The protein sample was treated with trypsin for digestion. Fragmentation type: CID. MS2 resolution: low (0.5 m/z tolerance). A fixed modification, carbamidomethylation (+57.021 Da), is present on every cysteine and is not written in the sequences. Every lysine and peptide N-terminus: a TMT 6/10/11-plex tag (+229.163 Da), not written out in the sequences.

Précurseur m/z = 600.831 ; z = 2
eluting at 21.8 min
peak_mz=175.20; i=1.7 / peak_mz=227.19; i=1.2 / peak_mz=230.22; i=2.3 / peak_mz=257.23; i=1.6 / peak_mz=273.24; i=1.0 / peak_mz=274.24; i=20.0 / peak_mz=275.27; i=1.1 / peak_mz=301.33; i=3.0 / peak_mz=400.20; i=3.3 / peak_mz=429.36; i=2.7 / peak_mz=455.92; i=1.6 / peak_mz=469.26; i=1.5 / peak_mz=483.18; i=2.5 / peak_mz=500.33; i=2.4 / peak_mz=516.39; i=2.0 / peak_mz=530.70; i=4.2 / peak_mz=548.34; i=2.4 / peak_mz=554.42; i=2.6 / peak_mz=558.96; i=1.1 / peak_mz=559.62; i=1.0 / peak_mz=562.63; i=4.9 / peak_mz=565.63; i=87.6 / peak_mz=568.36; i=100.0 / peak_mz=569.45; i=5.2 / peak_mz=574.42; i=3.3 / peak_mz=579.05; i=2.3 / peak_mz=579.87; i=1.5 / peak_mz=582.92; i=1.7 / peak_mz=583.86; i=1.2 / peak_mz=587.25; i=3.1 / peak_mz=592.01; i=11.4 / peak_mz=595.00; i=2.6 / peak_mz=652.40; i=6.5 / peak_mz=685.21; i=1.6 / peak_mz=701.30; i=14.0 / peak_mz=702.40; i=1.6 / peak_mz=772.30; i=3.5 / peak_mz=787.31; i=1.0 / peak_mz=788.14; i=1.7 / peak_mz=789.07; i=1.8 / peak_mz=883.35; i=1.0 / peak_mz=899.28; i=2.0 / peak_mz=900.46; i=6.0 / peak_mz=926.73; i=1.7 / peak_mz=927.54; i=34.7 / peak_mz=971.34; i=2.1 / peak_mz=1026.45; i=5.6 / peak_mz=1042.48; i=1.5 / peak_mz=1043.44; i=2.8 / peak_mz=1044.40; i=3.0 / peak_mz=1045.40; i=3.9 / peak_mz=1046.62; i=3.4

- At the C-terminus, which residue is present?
  Residue: arginine (R).

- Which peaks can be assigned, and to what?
  274.24: y2
301.33: b1
429.36: b2
483.18: y4-NH3
500.33: y4
516.39: b3
587.25: b4
592.01: prec-H2O++
701.30: b5
702.40: b5 iso1
772.30: y7
900.46: y8
927.54: b7
1026.45: b8

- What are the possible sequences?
  AQSANPEVR
ID confidence: 99%
Other possibilities: none

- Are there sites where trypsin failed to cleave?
  Zero.

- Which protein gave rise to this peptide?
  Glypican-5 (Gpc5, Q8CAL5), residues 439 to 447.

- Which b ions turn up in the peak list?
  b1, b2, b3, b4, b5, b7 and b8.